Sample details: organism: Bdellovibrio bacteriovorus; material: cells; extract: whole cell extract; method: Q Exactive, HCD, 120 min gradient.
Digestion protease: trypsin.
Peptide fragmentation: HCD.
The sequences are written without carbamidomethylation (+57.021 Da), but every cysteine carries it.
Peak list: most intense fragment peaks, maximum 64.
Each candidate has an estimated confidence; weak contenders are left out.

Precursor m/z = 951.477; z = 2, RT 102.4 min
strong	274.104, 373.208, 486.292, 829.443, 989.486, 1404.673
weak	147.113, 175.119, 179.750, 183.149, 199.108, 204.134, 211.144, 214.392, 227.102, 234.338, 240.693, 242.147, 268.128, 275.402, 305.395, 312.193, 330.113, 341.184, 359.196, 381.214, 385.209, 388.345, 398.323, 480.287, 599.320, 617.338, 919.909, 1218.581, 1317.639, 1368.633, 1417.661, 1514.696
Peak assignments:
147.113	y1
183.149	a2
199.108	PT internal
211.144	b2
227.102	PE internal
312.193	b3
373.208	y3
381.214	b4-H2O
385.209	PTSV internal
480.287	b5-H2O
486.292	y4
599.320	y5-H2O
617.338	y5
1218.581	y11
1317.639	y12
1404.673	y13
Rank 1: IPTSVSVDDSGQVMIPEK, probability 0.99
Modifications: none; Elemental formula: C81H136N20O30S; Theoretical neutral mass: 1900.9452 Da; Intensity explained: 61%; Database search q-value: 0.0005